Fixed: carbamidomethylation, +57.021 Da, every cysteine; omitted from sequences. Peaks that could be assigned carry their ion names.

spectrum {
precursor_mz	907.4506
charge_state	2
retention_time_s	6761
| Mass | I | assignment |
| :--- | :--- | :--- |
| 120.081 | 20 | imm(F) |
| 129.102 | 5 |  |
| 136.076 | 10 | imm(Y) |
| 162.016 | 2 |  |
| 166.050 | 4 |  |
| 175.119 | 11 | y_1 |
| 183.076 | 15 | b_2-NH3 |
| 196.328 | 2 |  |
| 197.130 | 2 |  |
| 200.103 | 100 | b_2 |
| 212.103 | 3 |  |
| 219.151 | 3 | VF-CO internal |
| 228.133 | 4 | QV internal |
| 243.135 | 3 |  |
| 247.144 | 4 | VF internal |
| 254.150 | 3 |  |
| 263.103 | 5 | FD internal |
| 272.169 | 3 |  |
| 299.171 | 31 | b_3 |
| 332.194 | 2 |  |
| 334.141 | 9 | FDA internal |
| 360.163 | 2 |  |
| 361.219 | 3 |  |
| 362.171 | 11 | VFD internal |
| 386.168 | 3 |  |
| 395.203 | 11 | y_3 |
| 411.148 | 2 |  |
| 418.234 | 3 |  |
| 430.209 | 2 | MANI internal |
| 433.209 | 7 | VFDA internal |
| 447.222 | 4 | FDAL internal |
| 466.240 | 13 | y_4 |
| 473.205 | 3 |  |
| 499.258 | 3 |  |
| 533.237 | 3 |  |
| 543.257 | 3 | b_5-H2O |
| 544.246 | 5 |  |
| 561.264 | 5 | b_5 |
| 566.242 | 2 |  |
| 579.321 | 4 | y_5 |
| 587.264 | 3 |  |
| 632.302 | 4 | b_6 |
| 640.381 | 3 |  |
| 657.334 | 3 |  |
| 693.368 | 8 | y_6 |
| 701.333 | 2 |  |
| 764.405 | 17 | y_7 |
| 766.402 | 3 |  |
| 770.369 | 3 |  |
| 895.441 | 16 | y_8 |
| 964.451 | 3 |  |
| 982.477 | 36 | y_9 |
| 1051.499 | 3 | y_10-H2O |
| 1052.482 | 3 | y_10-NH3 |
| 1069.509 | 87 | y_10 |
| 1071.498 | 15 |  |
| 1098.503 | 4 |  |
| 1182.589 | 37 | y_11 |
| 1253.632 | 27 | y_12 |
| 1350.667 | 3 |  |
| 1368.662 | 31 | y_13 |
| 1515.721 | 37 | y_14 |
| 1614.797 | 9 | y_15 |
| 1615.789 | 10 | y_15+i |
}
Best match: AQVFDALSSMANIAGYR
How sure: 99%
Lower-ranked matches: none close
Elemental formula: C79H124N22O25S | Calculated monoisotopic mass: 1812.8829 Da | Intensity explained: 85% | Bonds covered: 14 of 16

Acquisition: The digest was prepared with trypsin. Run on Q Exactive HF.